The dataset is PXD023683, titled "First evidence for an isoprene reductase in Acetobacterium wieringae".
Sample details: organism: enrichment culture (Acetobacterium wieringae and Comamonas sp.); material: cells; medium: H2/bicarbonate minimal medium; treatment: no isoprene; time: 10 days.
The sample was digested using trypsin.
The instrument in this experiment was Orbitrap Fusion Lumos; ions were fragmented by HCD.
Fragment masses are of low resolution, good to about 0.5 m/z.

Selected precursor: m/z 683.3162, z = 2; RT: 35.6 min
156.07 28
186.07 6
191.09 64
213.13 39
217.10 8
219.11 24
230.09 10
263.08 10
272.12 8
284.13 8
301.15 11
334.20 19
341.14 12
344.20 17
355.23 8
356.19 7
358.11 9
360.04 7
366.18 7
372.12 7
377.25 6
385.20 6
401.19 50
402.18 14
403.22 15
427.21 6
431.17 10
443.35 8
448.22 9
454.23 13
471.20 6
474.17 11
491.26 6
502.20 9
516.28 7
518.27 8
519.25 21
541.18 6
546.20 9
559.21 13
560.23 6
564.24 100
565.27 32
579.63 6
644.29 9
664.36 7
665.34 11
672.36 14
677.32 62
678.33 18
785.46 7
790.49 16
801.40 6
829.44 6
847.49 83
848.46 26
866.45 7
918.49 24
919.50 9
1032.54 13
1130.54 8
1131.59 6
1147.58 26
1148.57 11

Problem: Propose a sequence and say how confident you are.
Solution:
  AFDNAGLIYGMGH | confident, 99%

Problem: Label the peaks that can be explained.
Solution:
  156.07 y1 +H
  213.13 y2 +G
  344.20 y3 +M
  401.19 y4 +G
  564.24 y5 +Y
  677.32 y6 +I
  790.49 y7 +L
  847.49 y8 +G
  918.49 y9 +A
  1032.54 y10 +N
  1147.58 y11 +D
  219.11 b2 +AF
  334.20 b3 +D
  448.22 b4 +N
  519.25 b5 +A
  546.20 y5-H2O
  829.44 y8-H2O
  1130.54 y11-NH3
  431.17 b4-NH3
  502.20 b5-NH3
  559.21 b6-NH3
  672.36 b7-NH3
  785.46 b8-NH3
  191.09 a2
  491.26 a5
  402.18 y4 M+1
  560.23 b6-NH3 M+1
  565.27 y5 M+1
  678.33 y6 M+1
  848.46 y8 M+1
  919.50 y9 M+1
  1131.59 y11-NH3 M+1
  1148.57 y11 M+1

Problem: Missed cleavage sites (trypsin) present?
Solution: No site was missed.

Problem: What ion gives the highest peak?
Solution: Peak at m/z 564.24, assigned y5: the last 5 residues (YGMGH), charge 1+.

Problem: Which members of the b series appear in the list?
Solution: b2, b3, b4 and b5.

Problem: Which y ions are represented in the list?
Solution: y1, y2, y3, y4, y5, y6, y7, y8, y9, y10 and y11.